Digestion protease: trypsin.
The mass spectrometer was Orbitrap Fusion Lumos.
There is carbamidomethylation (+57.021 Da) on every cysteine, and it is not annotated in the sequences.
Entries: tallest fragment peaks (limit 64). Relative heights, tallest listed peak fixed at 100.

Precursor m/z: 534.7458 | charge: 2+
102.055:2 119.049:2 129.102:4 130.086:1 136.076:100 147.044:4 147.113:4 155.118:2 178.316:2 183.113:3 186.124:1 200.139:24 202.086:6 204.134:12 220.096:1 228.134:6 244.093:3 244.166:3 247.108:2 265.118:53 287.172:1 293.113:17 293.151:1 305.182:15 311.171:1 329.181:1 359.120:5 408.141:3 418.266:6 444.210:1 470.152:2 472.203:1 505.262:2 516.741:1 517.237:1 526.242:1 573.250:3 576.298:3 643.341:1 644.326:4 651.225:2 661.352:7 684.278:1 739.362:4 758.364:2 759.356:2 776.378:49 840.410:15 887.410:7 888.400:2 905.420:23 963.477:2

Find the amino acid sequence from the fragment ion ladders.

Precursor record: m/z 534.7458 | charge 2+ | neutral mass 1067.477 Da.

From a start of water plus a proton (19.018), the y ions read from the C-terminal end:
y1 147.113: +128.095 = K
y2 204.134: +57.021 = G
y3 305.182: +101.048 = T
y4 418.266: +113.084 = L/I
y6 661.352: +243.086 = possibly D + Q, or E + N, or G + W
y7 776.378: +115.026 = D
y8 905.420: +129.042 = E
From the final y ion to the whole peptide (MH+): 163.06 = Y

b ions, from the N-terminus, starting at a proton (1.007):
b2 293.113: +292.106 = possibly E + Y
b3 408.141: +115.028 = D
b5 651.225: +243.084 = possibly D + Q, or E + N, or G + W

These singly charged ions give only part of the sequence: YED<gap 243.084>LTGK. Leu and Ile weigh the same, so both are written L.

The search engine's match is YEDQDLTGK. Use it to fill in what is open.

QD weighs 243.086, for the gap of 243.084.
Its calculated mass is 1067.477 Da, and the precursor gives 1067.477.

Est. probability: 0.99
Fragment annotation: [(102.055, "imm(E)"), (129.102, "y1-H2O"), (130.086, "y1-NH3"), (136.076, "imm(Y)"), (147.113, "y1"), (186.124, "y2-H2O"), (204.134, "y2"), (244.093, "DQ internal"), (265.118, "a2"), (287.172, "y3-H2O"), (293.113, "b2"), (305.182, "y3"), (359.120, "DQD internal"), (408.141, "b3"), (418.266, "y4"), (444.210, "y8-H2O^2"), (472.203, "DQDL internal"), (643.341, "y6-H2O"), (644.326, "y6-NH3"), (651.225, "b5"), (661.352, "y6"), (758.364, "y7-H2O"), (759.356, "y7-NH3"), (776.378, "y7"), (887.410, "y8-H2O"), (888.400, "y8-NH3"), (905.420, "y8")]